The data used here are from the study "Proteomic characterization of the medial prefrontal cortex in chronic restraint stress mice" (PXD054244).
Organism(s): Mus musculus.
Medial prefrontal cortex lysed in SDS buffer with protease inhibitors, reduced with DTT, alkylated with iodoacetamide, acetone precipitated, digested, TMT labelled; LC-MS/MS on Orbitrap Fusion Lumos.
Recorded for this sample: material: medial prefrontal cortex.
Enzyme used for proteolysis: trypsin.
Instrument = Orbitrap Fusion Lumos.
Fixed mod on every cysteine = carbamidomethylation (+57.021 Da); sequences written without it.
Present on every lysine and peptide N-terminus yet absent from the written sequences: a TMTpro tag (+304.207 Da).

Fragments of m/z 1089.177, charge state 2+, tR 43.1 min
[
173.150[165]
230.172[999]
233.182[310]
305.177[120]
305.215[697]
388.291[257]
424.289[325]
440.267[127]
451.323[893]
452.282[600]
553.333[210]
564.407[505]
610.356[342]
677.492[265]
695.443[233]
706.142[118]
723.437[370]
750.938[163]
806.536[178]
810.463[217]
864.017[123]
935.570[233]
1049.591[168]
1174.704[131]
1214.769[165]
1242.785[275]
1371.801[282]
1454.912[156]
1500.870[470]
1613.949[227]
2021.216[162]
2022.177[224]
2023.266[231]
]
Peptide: FTGLSKEELLK - 99%
Elemental formula: C82[13C]21H172N16[15N]6O27
Matched intensity: 68%
Protein: Amino acid transporter heavy chain SLC3A2 (Slc3a2, P10852)
Location: 54-64
Fragment ions: 305.22 -> cleaved tag, 424.29 -> a1, 451.32 -> y1, 452.28 -> b1, 553.33 -> b2, 564.41 -> y2, 610.36 -> b3, 677.49 -> y3, 695.44 -> a4, 723.44 -> b4, 750.94 -> b8^2, 806.54 -> y4, 810.46 -> b5, 864.02 -> b10^2, 935.57 -> y5, 1242.79 -> b6, 1371.80 -> b7, 1454.91 -> y7, 1500.87 -> b8, 1613.95 -> b9